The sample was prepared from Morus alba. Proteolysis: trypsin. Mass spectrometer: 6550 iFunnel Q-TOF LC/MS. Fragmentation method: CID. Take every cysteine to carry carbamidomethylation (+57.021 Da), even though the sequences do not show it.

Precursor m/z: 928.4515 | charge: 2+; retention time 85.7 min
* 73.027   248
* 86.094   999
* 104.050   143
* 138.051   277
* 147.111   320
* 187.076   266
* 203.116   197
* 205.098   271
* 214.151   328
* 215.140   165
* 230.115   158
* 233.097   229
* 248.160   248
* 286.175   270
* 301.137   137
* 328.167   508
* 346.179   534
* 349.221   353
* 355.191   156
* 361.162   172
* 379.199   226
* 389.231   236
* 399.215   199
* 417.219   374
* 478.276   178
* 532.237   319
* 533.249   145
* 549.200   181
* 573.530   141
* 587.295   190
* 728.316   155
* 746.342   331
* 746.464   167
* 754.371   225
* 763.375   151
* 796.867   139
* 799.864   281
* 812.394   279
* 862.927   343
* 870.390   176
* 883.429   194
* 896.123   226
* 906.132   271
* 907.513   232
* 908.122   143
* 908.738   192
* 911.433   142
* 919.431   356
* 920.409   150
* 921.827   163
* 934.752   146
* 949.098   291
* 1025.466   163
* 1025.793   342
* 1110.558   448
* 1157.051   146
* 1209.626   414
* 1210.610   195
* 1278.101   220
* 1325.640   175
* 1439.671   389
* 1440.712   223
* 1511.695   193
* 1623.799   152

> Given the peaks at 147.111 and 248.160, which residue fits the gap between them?
Gap 101.049: threonine (T), residue mass 101.048.

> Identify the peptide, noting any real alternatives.
MTLADDVNLEEFVMTK (prob. 0.90)

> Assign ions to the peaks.
86.094,immonium L/I
346.179,b3
328.167,b3-H2O
1110.558,y9
1209.626,y10
1439.671,y12
417.219,b4
919.431,p-H2O 2+
862.927,y15 2+
746.342,b7
147.111,y1
532.237,b5
812.394,y14 2+
205.098,a2
286.175,internal-TLA
248.160,y2
233.097,b2
379.199,y3
754.371,y6
883.429,y7
478.276,y4
215.140,internal-TL
728.316,b7-H2O
1623.799,y14
104.050,immonium M

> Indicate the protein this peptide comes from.
26S proteasome regulatory subunit 4-B-like protein (L484_015161, W9SS15, Morus notabilis), residues 378 to 393 (shared; other genes: 1).

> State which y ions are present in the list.
y1, y2, y3, y4, y6, y7, y9, y10, y12, y14 and y15.

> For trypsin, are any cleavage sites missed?
None were missed.

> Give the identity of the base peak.
That's immonium L/I at m/z 86.094, in other words the immonium ion of leucine or isoleucine.